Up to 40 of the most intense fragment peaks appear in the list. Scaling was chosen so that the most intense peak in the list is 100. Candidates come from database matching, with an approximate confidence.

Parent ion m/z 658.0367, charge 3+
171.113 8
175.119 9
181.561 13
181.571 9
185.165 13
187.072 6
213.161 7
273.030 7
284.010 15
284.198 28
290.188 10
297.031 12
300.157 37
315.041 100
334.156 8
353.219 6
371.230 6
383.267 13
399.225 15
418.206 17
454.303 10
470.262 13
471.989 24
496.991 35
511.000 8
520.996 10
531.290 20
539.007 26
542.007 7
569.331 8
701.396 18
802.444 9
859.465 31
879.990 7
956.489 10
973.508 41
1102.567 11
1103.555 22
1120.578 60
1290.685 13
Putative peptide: ADLVAVLK(+42.01)FNGTK(+42.01)LNER
How sure: fairly confident, 90%
Monoisotopic mass: 1971.0789 Da
Backbone bonds with an ion: 14 of 16
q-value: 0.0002
Labelled peaks:
175.119 → y1+
418.206 → y3+
531.290 → y4+
701.396 → y5+
802.444 → y6+
859.465 → y7+
973.508 → y8+
1120.578 → y9+
1290.685 → y10+
187.072 → b2+
300.157 → b3+
399.225 → b4+
470.262 → b5+
569.331 → b6+
956.489 → y8-NH3+
1102.567 → y9-H2O+
1103.555 → y9-NH3+
371.230 → a4+
171.113 → int(VA)
185.165 → int(LV-CO)
213.161 → int(LV)
284.198 → int(LK(+42.01))
383.267 → int(VLK(+42.01))
454.303 → int(AVLK(+42.01))

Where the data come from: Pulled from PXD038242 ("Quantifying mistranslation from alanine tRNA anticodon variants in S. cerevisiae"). The biological source of the sample is Saccharomyces cerevisiae. Sample conditions: material: cells; medium: medium lacking leucine and uracil. Protein digestion was performed with trypsin. Instrument: Orbitrap Eclipse, HCD.